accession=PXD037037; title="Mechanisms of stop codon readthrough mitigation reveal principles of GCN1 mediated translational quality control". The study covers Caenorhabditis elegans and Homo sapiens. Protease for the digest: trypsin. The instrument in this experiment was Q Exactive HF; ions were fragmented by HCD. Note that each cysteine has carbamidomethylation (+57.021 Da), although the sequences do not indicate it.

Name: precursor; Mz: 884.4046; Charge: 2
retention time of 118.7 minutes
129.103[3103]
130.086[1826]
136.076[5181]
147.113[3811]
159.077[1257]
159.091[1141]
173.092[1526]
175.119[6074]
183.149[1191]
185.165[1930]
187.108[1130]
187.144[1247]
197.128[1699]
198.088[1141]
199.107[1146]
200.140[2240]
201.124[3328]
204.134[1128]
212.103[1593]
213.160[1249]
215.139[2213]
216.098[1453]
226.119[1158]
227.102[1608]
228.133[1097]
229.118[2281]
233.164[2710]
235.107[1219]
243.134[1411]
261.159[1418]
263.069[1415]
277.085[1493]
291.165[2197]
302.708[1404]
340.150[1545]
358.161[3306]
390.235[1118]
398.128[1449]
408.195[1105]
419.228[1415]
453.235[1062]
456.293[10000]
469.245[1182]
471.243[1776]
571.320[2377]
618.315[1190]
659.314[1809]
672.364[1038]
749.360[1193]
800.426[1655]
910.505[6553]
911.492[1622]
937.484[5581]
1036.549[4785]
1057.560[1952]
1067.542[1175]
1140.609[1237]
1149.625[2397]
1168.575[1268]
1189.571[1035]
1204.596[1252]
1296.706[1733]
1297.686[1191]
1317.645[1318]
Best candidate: TAM[Oxidation]DEM[Oxidation]FPELDPAIR
Match confidence: 99%
Molecular formula: C75H118N18O27S2
Protein match: Dynein regulatory complex subunit 4 (CELE_Y18D10A.11, Q9XW20)
Ion assignments: y1 +R = 175.119, y4 +PAI = 456.293, y5 +D = 571.320, y8 +PEL = 910.505, y9 +F = 1057.560, y10 +M[Oxidation] = 1204.596, b2 +TA = 173.092, y10-CH4SO = 1140.609, internal ELD-H2O = 340.150, internal ELD = 358.161